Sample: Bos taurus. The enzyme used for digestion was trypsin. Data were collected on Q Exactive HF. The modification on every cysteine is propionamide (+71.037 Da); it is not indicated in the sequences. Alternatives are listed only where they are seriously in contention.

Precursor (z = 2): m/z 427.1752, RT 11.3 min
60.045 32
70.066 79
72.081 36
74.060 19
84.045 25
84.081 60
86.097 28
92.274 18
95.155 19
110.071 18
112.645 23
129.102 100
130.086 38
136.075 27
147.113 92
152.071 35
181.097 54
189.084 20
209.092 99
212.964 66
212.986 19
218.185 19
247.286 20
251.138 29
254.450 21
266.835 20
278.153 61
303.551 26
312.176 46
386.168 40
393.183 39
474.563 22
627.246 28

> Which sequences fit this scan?
EPSM[+15.9949]DMK
How sure: 98%

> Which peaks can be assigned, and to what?
147.113 y1
278.153 y2
393.183 y3
627.246 y5
129.102 y1-18
130.086 y1-17
209.092 b2-18
60.045 immonium S
70.066 immonium P
84.045 immonium E-18
84.081 immonium K-17